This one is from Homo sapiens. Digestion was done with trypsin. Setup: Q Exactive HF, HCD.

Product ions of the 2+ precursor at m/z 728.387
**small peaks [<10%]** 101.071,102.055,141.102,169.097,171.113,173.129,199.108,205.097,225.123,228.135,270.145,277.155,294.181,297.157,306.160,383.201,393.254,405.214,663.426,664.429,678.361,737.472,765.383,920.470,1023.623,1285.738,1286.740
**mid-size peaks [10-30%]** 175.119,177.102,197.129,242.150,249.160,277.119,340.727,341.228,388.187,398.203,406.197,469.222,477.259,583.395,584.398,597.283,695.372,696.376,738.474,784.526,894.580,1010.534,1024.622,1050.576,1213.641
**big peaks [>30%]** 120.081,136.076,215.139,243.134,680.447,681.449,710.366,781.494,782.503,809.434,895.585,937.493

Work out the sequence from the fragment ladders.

Precursor: m/z 728.387; charge: 2+; neutral mass: 1454.759 Da.

Reading from the C-terminal end, the y series starts at water plus a proton (19.018):
y1 175.119: +156.101 = R
y2 306.160: +131.041 = M
y3 469.222: +163.062 = Y
y4 597.283: +128.061 = Q
y5 710.366: +113.083 = L/I
y6 809.434: +99.068 = V
y7 937.493: +128.059 = Q
y8 1050.576: +113.083 = L/I
y9 1213.641: +163.065 = Y
How far from the last y ion to MH+? 242.13 = a gap (could be E + L/I, or K + N, in either order)

Stepping through the b ions from the N-terminus, beginning from a proton (1.007):
b2 243.134: +242.127 = a gap (could be E + L/I, or K + N, in either order)
b3 406.197: +163.063 = Y

From these steps alone: [gap 242.127]YLQVLQYMR. Each L may be isoleucine.

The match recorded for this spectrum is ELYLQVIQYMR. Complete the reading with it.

The gap of 242.127 is EL, calculated 242.127.
Peptide mass: 1454.759 Da (calculated).

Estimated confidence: 99%
Annotation:
immonium Q 101.071
a1 102.055
immonium Y 136.076
y1 175.119
a2 215.139
b2-H2O 225.123
b2 243.134
y2 306.160
b3-H2O 388.187
int YLQ 405.214
b3 406.197
y3 469.222
y4 597.283
y5 710.366
y6 809.434
y7-NH3 920.470
y7 937.493
y8 1050.576
y9 1213.641